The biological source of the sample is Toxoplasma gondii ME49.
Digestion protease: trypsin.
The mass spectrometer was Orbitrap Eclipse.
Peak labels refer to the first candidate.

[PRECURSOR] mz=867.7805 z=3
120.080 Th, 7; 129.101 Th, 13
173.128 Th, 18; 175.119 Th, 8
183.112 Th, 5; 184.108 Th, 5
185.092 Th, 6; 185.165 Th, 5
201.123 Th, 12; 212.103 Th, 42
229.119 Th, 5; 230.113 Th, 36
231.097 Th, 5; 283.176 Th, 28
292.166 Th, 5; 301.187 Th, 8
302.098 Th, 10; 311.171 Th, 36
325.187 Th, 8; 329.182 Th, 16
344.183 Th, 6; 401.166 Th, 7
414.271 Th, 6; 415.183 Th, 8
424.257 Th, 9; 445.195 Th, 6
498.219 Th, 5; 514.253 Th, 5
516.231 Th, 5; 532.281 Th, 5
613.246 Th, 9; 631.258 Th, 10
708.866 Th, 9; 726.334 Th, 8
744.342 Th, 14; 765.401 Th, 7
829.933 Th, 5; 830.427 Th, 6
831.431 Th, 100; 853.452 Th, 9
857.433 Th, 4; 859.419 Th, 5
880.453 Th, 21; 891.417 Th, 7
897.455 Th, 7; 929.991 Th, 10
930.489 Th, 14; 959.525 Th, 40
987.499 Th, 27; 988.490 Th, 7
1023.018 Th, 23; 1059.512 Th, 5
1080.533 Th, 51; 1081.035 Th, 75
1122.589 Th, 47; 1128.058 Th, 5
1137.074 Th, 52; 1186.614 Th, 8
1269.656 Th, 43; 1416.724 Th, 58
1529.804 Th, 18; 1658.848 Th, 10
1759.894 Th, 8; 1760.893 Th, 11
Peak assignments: {"y1": 175.12, "y4": 532.28, "y7": 831.43, "y8": 959.53, "y9": 1122.59, "y10": 1269.66, "y11": 1416.72, "y11²⁺": 708.87, "y12": 1529.80, "y12²⁺": 765.40, "y13": 1658.85, "y13²⁺": 829.93, "y14": 1759.89, "y14²⁺": 880.45, "y15²⁺": 929.99, "y16²⁺": 987.50, "y17²⁺": 1023.02, "y18²⁺": 1080.53, "y19²⁺": 1137.07, "y20²⁺": 1186.61, "b3": 230.11, "b4": 329.18, "y19-H2O²⁺": 1128.06, "b3-H2O": 212.10, "b4-H2O": 311.17, "b5-H2O": 424.26, "a4": 301.19, "internal TV-CO": 173.13, "internal TV-H2O": 183.11, "internal TV": 201.12, "internal LD": 229.12, "internal TE": 231.10, "internal YK": 292.17, "internal DAD": 302.10, "internal TEI": 344.18, "internal DADV": 401.17, "internal LDAD": 415.18, "internal DVTE": 445.20, "imm. F": 120.08, "y15²⁺ M+1": 930.49, "y18²⁺ M+1": 1081.04, "y14 M+1": 1760.89}
Peptide call: GATVLDADVTEIFFYKPTTQQTR
Estimated confidence: 99%
Other contenders: -
PTMs: none; Formula: C117H181N29O38; Backbone bonds with an ion: 16 of 22; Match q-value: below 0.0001; Protein's organism: Toxoplasma gondii; Precursor neutral mass: 2600.320 Da